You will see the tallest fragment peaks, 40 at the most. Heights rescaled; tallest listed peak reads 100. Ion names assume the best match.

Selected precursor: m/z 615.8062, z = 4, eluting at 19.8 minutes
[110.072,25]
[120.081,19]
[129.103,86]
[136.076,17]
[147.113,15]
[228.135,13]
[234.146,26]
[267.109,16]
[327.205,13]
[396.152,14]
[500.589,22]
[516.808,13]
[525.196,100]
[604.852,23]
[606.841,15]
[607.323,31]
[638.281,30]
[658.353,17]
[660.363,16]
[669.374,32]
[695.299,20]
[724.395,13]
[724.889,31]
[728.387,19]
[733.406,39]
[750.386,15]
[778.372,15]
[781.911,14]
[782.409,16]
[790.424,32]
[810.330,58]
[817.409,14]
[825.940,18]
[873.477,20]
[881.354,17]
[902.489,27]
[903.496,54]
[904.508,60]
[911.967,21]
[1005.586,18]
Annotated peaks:
147.113 → y1 +K
234.146 → y2 +S
733.406 → y6
604.852 → y10^2
669.374 → y11^2 +E
790.424 → y13^2 +NQ
825.940 → y14^2 +A
911.967 → y16^2 +GD
267.109 → b2 +HE
396.152 → b3 +E
525.196 → b4 +E
638.281 → b5 +L
695.299 → b6 +G
810.330 → b7 +D
129.103 → y1-H2O
660.363 → y11-H2O^2
724.395 → y12-H2O^2
724.889 → y12-NH3^2
781.911 → y13-NH3^2
110.072 → immonium H
136.076 → immonium Y
782.409 → y13-NH3^2+i
Top candidate: HEEELGDANQEYALKEKIESK 99%
Elemental formula: C105H166N28O40; Theoretical neutral mass: 2459.1816 Da; Precursor error: +5.7 ppm; Share of listed intensity explained: 62%; Backbone bonds with an ion: 12 of 20; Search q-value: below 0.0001; Protein match: Transcription factor S (rpm, Q6LXC3); Protein positions: 26-46; Species: Methanococcus maripaludis; Precursor neutral mass: 2459.196 Da

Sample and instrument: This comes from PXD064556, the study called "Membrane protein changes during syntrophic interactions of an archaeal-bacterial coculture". Organisms in this study: Nitratidesulfovibrio vulgaris str. Hildenborough and Methanococcus maripaludis S2. Sample conditions: material: whole cells; medium: CCMA medium, anaerobic, 37 °C; time: stationary phase. Proteolysis was carried out with trypsin. Precursors were fragmented using HCD; instrument: Orbitrap Exploris 480.